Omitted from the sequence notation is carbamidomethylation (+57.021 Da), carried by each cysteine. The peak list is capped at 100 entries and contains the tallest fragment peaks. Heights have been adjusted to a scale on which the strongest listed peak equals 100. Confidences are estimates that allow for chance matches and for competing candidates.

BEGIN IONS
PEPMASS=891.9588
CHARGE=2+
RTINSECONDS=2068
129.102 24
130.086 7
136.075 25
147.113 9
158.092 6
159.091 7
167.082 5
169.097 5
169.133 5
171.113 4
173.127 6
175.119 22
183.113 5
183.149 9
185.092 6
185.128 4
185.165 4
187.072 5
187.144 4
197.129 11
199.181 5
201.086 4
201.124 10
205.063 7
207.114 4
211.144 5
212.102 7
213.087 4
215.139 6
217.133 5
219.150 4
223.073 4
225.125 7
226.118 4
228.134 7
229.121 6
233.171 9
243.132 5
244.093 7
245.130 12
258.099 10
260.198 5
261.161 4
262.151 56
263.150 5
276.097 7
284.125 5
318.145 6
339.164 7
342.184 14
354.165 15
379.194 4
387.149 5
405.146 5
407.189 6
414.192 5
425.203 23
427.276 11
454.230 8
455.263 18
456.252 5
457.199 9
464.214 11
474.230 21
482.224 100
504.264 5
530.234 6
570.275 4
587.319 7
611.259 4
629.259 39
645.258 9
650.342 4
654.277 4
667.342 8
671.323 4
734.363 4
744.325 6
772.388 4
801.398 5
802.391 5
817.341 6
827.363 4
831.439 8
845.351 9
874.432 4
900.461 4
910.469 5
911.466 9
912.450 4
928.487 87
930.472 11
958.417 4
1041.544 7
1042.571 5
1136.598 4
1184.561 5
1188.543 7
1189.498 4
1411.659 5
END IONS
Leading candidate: [Gln->pyro-Glu]-QLEAGM[Oxidation]LIPPFIPDSR
Probability: 99%
Mods: cyclisation to pyroglutamate on the N-terminus and oxidation on M6
Elemental formula: C81H127N19O24S
Mass error: +0.5 ppm
Bond coverage: 11 of 15
Fragment assignments:
y1-17 158.092
y1 175.119
IP-28 internal 183.149
PD-28 internal 185.092
a2 197.129
EA internal 201.086
GM[Oxidation] internal 205.063
b2-18 207.114
IP internal 211.144
PD internal 213.087
LE-28 internal 215.139
PF-28 internal 217.133
b2 225.125
LE internal 243.132
PF internal 245.130
FI internal 261.161
y2 262.151
PPF internal 342.184
b3 354.165
EAGM[Oxidation] internal 405.146
b4-18 407.189
b4 425.203
a5 454.230
IPPF internal 455.263
y4-17 457.199
b5-18 464.214
y4 474.230
b5 482.224
y5 587.319
b6 629.259
PPFIPD internal 667.342
y7 831.439
y8-17 911.466
y8 928.487

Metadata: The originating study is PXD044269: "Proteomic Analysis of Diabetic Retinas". The biological source of the sample is Mus musculus. Recorded for this sample: strain: C57BL/6J; material: retina; extract: global proteome (no glycan enrichment). Protein digestion was performed with trypsin. Tandem mass spectra were obtained on LTQ Orbitrap Velos by means of HCD fragmentation.